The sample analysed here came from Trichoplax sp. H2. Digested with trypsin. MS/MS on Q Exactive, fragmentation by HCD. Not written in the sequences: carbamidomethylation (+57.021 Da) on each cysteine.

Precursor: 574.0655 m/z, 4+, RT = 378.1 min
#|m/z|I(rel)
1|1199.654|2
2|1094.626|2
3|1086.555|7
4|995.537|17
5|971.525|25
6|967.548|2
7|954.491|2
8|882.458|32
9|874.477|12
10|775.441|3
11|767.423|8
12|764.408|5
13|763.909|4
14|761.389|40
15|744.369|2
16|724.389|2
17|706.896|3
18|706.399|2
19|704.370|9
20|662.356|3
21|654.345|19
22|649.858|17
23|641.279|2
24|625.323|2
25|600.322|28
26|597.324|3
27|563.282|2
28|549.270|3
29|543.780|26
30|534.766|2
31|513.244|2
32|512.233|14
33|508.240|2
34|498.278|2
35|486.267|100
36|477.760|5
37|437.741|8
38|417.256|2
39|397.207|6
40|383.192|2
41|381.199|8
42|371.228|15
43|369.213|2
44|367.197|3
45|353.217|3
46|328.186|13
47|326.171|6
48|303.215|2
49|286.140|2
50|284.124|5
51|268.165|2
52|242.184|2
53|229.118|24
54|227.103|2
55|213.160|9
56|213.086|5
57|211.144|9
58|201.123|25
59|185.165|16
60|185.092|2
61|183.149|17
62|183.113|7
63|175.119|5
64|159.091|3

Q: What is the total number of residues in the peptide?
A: 21 residues.

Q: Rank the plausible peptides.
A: KLEPEGIDLVLDPLGGTENKR
Conf.: 0.99
Other candidates: none in contention

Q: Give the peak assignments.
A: y1 = 175.119 | int(PL-CO) = 183.149 | int(DP-CO) = 185.092 | int(LV-CO) = 185.165 | int(ID-CO) = 201.123 | int(PL) = 211.144 | int(DP) = 213.086 | int(LV) = 213.160 | int(EP) = 227.103 | int(ID) = 229.118 | b2 = 242.184 | int(PLG) = 268.165 | int(PEG) = 284.124 | int(GID) = 286.140 | y2 = 303.215 | int(LDP) = 326.171 | int(DLV) = 328.186 | b3-H2O = 353.217 | b3 = 371.228 | y7++ = 381.199 | int(DPLG) = 383.192 | int(PEGI) = 397.207 | y3 = 417.256 | y8++ = 437.741 | y9-NH3++ = 477.760 | y9++ = 486.267 | b9++ = 498.278 | int(PEGID) = 512.233 | y10++ = 543.780 | b5 = 597.324 | y11++ = 600.322 | int(PEGIDL) = 625.323 | y12++ = 649.858 | b6 = 654.345 | y6 = 704.370 | y13++ = 706.399 | y13++ isotope = 706.896 | y7-NH3 = 744.369 | y7 = 761.389 | y14++ = 763.909 | y14++ isotope = 764.408 | b7 = 767.423 | y8 = 874.477 | b8 = 882.458 | y9-NH3 = 954.491 | a9 = 967.548 | y9 = 971.525 | b9 = 995.537 | y10 = 1086.555

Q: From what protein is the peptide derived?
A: Enoyl reductase (ER) domain-containing protein (TRIADDRAFT_63385, B3S6Q1, Trichoplax adhaerens), residues 95 to 115.

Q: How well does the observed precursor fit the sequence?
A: Against the calculated m/z of 574.0654, the error is +0.2 ppm.